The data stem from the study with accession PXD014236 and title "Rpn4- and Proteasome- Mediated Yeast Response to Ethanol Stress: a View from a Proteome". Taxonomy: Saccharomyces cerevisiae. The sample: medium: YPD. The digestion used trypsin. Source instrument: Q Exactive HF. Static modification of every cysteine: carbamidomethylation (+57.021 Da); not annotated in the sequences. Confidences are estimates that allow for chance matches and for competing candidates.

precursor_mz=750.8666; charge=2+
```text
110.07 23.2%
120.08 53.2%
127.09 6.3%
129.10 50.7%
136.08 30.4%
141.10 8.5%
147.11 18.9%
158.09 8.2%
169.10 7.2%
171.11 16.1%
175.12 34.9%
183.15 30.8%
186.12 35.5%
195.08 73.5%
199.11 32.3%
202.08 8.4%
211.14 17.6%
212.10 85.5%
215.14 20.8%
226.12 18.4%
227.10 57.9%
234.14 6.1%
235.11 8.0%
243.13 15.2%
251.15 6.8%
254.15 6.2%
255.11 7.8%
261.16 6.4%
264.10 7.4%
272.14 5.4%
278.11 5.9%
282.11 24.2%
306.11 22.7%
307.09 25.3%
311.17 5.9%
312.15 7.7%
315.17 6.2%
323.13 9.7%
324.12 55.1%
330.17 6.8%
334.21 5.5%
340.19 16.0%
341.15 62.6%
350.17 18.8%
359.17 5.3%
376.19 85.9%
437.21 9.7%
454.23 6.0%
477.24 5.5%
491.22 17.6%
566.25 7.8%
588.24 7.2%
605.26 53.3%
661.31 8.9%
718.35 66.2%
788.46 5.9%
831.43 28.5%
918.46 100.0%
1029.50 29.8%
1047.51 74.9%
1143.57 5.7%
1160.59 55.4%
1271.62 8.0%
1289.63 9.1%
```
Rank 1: NPELESLINDSNR
Reliability: 99%
Mods: none; Precursor error: -2.0 ppm; Backbone bonds with an ion: 10 of 12; Protein: Coatomer subunit gamma (SEC21, P32074); Observed mass: 1499.719 Da; Order not fixed by the main ion series: N1-P2, S11-N12
Peak labels: [(158.09, "y1-NH3+"), (175.12, "y1+"), (195.08, "b2-NH3+"), (199.11, "int PE-CO"), (202.08, "int SN"), (212.10, "b2+"), (215.14, "int EL-CO"), (227.10, "int PE"), (243.13, "int EL"), (272.14, "y2-NH3+"), (312.15, "int LES-H2O"), (323.13, "b3-H2O+"), (324.12, "b3-NH3+"), (330.17, "int LES"), (340.19, "int PEL"), (341.15, "b3+"), (359.17, "y3-NH3+"), (376.19, "y3+"), (437.21, "b4-NH3+"), (454.23, "b4+"), (491.22, "y4+"), (566.25, "b5-NH3+"), (588.24, "y5-NH3+"), (605.26, "y5+"), (718.35, "y6+"), (831.43, "y7+"), (918.46, "y8+"), (1029.50, "y9-H2O+"), (1047.51, "y9+"), (1143.57, "y10-NH3+"), (1160.59, "y10+"), (1271.62, "y11-H2O+"), (1289.63, "y11+")]